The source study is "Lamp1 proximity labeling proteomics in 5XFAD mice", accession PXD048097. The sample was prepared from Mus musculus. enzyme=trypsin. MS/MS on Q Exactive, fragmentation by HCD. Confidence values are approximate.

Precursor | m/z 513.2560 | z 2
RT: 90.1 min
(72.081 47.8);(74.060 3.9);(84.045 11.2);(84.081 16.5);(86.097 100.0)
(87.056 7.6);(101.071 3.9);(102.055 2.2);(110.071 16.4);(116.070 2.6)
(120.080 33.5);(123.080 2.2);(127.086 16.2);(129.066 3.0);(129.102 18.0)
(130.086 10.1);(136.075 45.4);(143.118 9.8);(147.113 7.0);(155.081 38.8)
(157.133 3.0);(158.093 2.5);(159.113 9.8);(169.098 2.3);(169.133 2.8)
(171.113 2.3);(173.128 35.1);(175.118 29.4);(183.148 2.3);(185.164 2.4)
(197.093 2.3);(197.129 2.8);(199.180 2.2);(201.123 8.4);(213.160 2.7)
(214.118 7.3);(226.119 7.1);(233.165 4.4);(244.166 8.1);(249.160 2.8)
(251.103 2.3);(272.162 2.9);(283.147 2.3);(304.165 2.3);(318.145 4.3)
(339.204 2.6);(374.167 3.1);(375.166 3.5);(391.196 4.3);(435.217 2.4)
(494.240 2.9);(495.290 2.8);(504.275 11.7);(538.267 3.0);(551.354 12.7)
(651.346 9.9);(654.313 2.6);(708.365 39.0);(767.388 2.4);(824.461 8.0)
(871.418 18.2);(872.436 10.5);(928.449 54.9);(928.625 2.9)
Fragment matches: 175.118: y1 | 304.165: y2 | 391.196: y3 | 504.275: y4 | 651.346: y5 | 708.365: y6 | 871.418: y7 | 928.449: y8 | 155.081: b2 | 318.145: b3 | 375.166: b4 | 158.093: y1-NH3 | 374.167: y3-NH3 | 127.086: a2 | 173.128: int. LS-CO | 201.123: int. LS | 84.045: imm(E-H2O) | 86.097: imm(L/I) | 102.055: imm(E) | 120.080: imm(F) | 136.075: imm(Y)
Possible sequences:
1. PGYGFLSER (prob. 99%)
Modifications: none
Elemental formula: C47H68N12O14
Mass error: -0.3 ppm
Share of listed intensity explained: 63%
Bonds covered: 8 of 8
Neutral mass: 1024.497 Da
Termini: one end was not made by the enzyme
Residues the ladder does not order: none